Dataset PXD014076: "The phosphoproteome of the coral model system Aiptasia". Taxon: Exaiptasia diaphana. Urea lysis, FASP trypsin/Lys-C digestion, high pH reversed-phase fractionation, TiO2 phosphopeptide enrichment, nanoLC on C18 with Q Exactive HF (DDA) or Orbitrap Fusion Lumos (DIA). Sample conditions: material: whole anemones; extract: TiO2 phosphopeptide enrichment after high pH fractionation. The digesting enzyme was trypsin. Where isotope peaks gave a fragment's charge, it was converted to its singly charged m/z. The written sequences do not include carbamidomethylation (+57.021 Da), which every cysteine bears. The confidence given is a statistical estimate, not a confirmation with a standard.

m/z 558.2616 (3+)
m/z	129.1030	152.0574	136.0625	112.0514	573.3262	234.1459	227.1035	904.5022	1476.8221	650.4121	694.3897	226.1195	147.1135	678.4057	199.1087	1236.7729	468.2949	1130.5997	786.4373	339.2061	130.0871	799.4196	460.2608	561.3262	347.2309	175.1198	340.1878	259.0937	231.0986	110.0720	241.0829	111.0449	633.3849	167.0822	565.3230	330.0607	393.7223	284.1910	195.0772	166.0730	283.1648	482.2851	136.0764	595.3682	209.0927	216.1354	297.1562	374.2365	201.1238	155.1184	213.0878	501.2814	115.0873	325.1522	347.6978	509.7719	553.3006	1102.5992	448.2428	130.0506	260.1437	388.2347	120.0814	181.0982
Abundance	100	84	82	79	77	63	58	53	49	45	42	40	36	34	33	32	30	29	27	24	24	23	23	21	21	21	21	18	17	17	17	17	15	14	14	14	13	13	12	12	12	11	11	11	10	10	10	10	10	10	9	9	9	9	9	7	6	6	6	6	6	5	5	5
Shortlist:
1) RQKS(+79.97)LT(+79.97)PEPELSK, probability 0.99
Molecular formula: C65H115N19O28P2 | Calculated monoisotopic mass: 1671.7634 Da | Backbone bonds with an ion: 5 of 12 | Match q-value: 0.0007 | Protein: Chromo domain-containing protein (A0A913YBQ6) | Position in protein: 197-209 | Residues the ladder does not order: R1-T6, P7-E8, P9-E10
Fragment ions: 129.1030 is y1-H2O, 130.0871 is y1-NH3, 147.1135 is y1, 216.1354 is y2-H2O, 234.1459 is y2, 347.2309 is y3, 482.2851 is b4-H3PO4, 573.3262 is y5, 595.3682 is b5-H3PO4, 799.4196 is y7